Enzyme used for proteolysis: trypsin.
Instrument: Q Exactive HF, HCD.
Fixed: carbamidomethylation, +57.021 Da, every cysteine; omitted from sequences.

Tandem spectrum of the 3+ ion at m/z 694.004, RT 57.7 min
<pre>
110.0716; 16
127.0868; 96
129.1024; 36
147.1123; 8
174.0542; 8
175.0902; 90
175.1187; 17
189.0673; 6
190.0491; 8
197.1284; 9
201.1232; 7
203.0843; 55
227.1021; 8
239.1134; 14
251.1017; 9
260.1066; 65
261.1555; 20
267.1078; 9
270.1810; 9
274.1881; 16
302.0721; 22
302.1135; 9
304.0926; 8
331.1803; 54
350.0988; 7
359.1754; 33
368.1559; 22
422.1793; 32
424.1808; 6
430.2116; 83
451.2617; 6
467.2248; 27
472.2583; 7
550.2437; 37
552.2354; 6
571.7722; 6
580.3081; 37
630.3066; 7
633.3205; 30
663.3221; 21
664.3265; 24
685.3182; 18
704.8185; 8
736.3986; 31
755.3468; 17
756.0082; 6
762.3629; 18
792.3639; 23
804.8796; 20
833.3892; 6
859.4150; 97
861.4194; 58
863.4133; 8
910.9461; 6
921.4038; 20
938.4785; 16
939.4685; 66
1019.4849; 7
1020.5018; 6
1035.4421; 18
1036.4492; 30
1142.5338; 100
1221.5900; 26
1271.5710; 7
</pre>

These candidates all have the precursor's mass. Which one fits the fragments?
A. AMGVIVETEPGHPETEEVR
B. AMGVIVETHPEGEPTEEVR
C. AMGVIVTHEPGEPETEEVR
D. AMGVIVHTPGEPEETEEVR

Pick C, AMGVIVTHEPGEPETEEVR. How many b and y ions does each candidate match? 16 for A, 18 for B, 21 for C and 14 for D.

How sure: secure, 99%
What each peak is: 110.0716: Imm-H; 175.0902: a2; 175.1187: y1; 189.0673: internal MG; 201.1232: internal VT; 203.0843: b2; 227.1021: internal EP; 239.1134: internal TH; 260.1066: b3; 267.1078: internal HE; 270.1810: internal GVI; 274.1881: y2; 331.1803: a4; 359.1754: b4; 368.1559: internal THE; 430.2116: y7++; 467.2248: internal VTHE; 472.2583: b5; 571.7722: y10++; 633.3205: y5; 704.8185: y12++; 755.3468: y13++; 762.3629: y6; 804.8796: y14++; 859.4150: y7; 861.4194: y15++; 910.9461: y16++; 938.4785: b9; 939.4685: y17++; 1142.5338: y10; 1221.5900: b12; 1271.5710: y11